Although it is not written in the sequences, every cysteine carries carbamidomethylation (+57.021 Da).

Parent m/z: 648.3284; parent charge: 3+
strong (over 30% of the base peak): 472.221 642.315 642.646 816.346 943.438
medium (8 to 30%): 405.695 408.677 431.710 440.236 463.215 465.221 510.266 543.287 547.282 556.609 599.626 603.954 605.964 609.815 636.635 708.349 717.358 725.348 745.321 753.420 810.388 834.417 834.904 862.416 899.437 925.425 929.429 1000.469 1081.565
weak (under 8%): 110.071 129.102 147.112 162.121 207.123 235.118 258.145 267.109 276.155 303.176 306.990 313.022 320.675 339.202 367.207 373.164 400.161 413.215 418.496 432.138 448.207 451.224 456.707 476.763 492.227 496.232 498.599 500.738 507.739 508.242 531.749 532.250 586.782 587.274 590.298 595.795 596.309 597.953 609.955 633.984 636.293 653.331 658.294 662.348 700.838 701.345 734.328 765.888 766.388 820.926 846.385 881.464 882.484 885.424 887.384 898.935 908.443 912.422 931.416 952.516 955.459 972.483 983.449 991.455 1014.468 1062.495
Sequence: RDSLAPLQAEHSQPHEK [high]
PTMs: none | Monoisotopic mass: 1941.9657 Da | Bonds covered: 12 of 16 | Source protein: Protein cordon-bleu (COBL, O75128)
Interpreted peaks: 642.65 -> precursor-NH3³⁺ | 642.32 -> precursor-H2O³⁺ | 543.29 -> b5 | 510.27 -> y4 | 717.36 -> b13²⁺ | 609.82 -> b11²⁺ | 725.35 -> y6 | 862.42 -> y7 | 1081.57 -> b10 | 431.71 -> y7²⁺ | 834.42 -> b15²⁺ | 708.35 -> b13-H2O²⁺ | 753.42 -> b7 | 899.44 -> b16²⁺ M+1 | 1062.50 -> y9 | 653.33 -> b12²⁺ | 276.16 -> y2 | 898.94 -> b16²⁺ | 110.07 -> immonium H | 476.76 -> b9²⁺ | 339.20 -> PLQ internal | 258.15 -> y2-H2O | 147.11 -> y1 | 320.68 -> b6²⁺ | 991.46 -> y8 | 496.23 -> y8²⁺ | 532.25 -> y9²⁺ M+1 | 531.75 -> y9²⁺ | 952.52 -> b9 | 586.78 -> y10-H2O²⁺ | 766.39 -> b14²⁺ M+1 | 700.84 -> y12²⁺ | 765.89 -> b14²⁺ | 235.12 -> PH internal | 129.10 -> y1-H2O | 587.27 -> y10-NH3²⁺ | 885.42 -> y16-NH3²⁺ | 413.22 -> y3 | 267.11 -> EH internal | 207.12 -> PH-CO internal

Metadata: The sample comes from Homo sapiens. Protease used: trypsin. The method of fragmentation was HCD.